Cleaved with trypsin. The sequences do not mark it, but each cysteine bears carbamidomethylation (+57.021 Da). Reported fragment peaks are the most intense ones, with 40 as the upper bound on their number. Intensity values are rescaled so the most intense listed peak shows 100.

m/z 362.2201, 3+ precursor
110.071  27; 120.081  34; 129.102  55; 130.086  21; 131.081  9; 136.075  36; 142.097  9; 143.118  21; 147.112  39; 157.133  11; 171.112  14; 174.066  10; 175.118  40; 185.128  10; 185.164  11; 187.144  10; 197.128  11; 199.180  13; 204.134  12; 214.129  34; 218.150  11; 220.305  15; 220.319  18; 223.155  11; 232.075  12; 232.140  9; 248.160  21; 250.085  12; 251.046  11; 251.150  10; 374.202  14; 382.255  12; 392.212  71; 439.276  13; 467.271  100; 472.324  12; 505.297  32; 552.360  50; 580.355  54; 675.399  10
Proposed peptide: RGPVGLIGSTK (confidence 0.99)
Modifications: none; Elemental formula: C47H85N15O14; Precursor mass error: -1.4 ppm
Fragment ions:
147.112  y1
248.160  y2
392.212  y4
505.297  y5
675.399  y7
214.129  b2
467.271  b5
580.355  b6
129.102  y1-H2O
130.086  y1-NH3
374.202  y4-H2O
439.276  a5
552.360  a6
143.118  internal GL-CO
171.112  internal GL
197.128  internal PV